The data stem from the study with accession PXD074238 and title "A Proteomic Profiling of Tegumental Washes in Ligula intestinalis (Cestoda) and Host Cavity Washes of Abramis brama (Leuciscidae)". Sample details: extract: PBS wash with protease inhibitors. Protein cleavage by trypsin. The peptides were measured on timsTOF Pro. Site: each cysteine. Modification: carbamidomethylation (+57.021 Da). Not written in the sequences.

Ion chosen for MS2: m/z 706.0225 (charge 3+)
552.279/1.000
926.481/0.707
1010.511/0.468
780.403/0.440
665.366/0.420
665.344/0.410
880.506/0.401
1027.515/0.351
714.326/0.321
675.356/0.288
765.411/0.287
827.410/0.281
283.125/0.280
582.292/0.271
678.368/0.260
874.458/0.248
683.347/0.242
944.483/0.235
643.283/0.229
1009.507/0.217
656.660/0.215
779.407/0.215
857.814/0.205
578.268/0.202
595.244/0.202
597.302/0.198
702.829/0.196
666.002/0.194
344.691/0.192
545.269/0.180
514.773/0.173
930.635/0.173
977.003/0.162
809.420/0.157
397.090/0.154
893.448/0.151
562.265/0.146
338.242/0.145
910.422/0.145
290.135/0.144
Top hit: NDYIHALVTYFNIEFTR
Confidence: high, 99%
Formula: C99H142N24O28
Monoisotopic mass: 2115.0425 Da
Error: +1.5 ppm
Explained intensity: 40%
Cleavages seen: 8 of 16
Observed mass: 2115.046 Da
Residues whose order the peaks leave open: N1-H5, Y10-F11, E14-R17
Explained peaks: 552.279 -> y4, 665.366 -> y5, 779.407 -> y6, 545.269 -> y8 2+, 643.283 -> b5, 714.326 -> b6, 827.410 -> b7, 926.481 -> b8, 1027.515 -> b9, 1009.507 -> b9-H2O, 1010.511 -> b9-NH3